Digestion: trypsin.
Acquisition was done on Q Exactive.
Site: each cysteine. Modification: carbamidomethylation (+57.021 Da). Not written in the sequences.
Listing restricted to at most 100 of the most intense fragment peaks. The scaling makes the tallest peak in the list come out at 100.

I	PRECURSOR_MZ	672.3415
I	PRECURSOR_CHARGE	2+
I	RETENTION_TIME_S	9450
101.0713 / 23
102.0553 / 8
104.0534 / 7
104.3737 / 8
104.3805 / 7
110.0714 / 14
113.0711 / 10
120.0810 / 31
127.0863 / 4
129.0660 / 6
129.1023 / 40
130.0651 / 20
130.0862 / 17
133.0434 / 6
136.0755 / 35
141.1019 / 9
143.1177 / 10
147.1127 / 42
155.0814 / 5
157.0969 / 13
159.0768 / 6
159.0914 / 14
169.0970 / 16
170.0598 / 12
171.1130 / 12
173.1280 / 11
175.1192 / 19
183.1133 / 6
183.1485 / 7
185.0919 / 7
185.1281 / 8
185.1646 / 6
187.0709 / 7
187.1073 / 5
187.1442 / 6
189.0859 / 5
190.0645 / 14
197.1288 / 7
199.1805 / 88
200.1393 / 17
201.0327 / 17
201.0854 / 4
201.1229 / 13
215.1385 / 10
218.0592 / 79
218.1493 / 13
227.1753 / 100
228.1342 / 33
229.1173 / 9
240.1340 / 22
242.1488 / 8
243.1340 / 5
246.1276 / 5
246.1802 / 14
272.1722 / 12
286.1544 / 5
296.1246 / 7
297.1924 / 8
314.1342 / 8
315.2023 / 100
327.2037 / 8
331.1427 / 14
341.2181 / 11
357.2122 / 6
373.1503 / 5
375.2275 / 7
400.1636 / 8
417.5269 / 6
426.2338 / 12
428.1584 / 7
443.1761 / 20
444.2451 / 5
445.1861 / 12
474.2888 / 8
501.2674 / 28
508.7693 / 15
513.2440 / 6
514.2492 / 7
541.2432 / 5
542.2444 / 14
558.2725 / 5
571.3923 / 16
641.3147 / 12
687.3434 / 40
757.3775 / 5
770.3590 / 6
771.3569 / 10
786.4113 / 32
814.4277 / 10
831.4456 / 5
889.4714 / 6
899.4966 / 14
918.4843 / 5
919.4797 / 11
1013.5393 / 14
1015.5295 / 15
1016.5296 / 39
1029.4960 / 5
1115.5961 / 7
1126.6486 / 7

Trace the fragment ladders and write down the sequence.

The precursor m/z of 672.3415 at charge 2+ translates to a neutral mass of 1342.668 Da.

y ladder from the C-terminus, baseline water + proton = 19.018:
y1 147.1127: +128.0949 = K
y2 218.1493: +71.0366 = A
y3 315.2023: +97.0530 = P
y4 444.2451: +129.0428 = E
y5 501.2674: +57.0223 = G
y6 687.3434: +186.0760 = W
y7 786.4113: +99.0679 = V
y8 899.4966: +113.0853 = L/I
y9 1013.5393: +114.0427 = N
The whole peptide (MH+) lies 330.14 above the last y ion, matching unidentified residues

The b ladder begins at 1.007 (a proton) and is read from the N-terminus:
b2 218.0592: +217.0519 = tentatively C(+57.02) + G, order unknown
b3 331.1427: +113.0835 = L/I
b4 445.1861: +114.0434 = N
b5 558.2725: +113.0864 = L/I

So far the sequence reads [217.0519 Da]LNLVWGEPAK, with masses in place of the unread parts. I and L are not distinguished.

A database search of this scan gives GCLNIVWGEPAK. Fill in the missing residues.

GC[Carbamidomethyl] weighs 217.052, for the gap of 217.0519.
Calculated mass 1342.670 Da; observed 1342.668 Da.

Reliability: almost certain
What each peak is: 102.0553 is immonium E, 129.1023 is y1-H2O, 130.0862 is y1-NH3, 133.0434 is immonium C(cam), 147.1127 is y1, 159.0914 is immonium W, 190.0645 is a2, 200.1393 is y2-H2O, 201.1229 is y2-NH3, 218.0592 is b2, 218.1493 is y2, 297.1924 is y3-H2O, 315.2023 is y3, 327.2037 is internal NIV, 331.1427 is b3, 341.2181 is internal LNI, 373.1503 is internal WGE, 426.2338 is y4-H2O, 428.1584 is b4-NH3, 444.2451 is y4, 445.1861 is b4, 501.2674 is y5, 541.2432 is b5-NH3, 558.2725 is b5, 687.3434 is y6, 786.4113 is y7, 899.4966 is y8, 1013.5393 is y9